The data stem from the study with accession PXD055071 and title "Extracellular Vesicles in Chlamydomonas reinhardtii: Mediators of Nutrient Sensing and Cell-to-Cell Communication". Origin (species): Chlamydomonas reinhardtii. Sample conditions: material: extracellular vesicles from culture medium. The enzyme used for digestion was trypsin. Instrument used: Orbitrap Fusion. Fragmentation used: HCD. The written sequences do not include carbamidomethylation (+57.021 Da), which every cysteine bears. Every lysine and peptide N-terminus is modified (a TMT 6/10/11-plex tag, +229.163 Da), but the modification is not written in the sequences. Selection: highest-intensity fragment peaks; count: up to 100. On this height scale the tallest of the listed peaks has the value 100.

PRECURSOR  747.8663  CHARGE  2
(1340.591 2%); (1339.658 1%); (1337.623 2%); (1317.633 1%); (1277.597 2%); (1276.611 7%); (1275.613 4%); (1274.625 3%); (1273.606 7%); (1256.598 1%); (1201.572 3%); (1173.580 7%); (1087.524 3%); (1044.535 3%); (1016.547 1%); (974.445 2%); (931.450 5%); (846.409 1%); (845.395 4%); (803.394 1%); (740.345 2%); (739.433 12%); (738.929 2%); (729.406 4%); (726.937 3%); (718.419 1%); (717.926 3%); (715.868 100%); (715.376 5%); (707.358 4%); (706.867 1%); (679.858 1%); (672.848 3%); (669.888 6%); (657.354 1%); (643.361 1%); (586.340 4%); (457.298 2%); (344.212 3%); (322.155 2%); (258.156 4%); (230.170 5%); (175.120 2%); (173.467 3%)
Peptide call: NLEGCQIEM(ox)R
Probability correct: 90%
Competing matches: none in contention
Calculated mass: 1493.7169 Da; Error: +0.7 ppm; Matched intensity: 63%; Backbone bonds with an ion: 9 of 9; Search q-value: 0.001; Precursor neutral mass: 1493.718 Da
Fragment annotation: 175.120 [y1+] | 322.155 [y2+] | 344.212 [b1+] | 457.298 [b2+] | 586.340 [b3+] | 643.361 [b4+] | 803.394 [b5+] | 931.450 [b6+] | 1044.535 [b7+] | 1173.580 [b8+] | 258.156 [y2-CH4SO+] | 845.395 [y7-CH4SO+] | 1087.524 [y9-CH4SO+] | 1016.547 [a7+] | 715.868 [parent-CH4SO++] | 230.170 [cleaved tag]